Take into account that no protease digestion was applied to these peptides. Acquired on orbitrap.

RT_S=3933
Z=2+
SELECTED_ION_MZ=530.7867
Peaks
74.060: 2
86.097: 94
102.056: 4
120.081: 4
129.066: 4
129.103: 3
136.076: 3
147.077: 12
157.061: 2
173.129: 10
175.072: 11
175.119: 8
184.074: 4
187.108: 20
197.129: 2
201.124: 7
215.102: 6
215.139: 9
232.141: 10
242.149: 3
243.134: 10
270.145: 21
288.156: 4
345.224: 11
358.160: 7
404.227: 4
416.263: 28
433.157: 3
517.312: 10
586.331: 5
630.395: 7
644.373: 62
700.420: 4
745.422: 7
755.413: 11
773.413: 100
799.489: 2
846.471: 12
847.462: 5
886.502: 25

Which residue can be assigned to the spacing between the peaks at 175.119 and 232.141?
Subtraction gives 57.022, which matches the residue mass of glycine (G) (57.021).

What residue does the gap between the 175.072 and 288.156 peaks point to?
The gap amounts to 113.084; the matching residue is leucine or isoleucine (L/I) at residue mass 113.084.

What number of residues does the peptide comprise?
It contains 10 residues.

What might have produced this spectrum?
* SSIEDLALGR (confidence 99%)

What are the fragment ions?
86.097 L/I immonium; 102.056 E immonium; 147.077 a2+; 157.061 b2-H2O+; 173.129 internal SI-CO; 175.072 b2+; 175.119 y1+; 201.124 internal SI; 215.139 internal IE-CO; 232.141 y2+; 242.149 internal ALG; 243.134 internal IE; 270.145 b3-H2O+; 288.156 b3+; 345.224 y3+; 358.160 internal IED; 416.263 y4+; 644.373 y6+; 755.413 y7-H2O+; 773.413 y7+; 886.502 y8+

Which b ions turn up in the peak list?
b2 and b3.

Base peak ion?
The ion y7+ gives the peak at m/z 773.413; it corresponds to the last 7 residues (EDLALGR), charge 1+.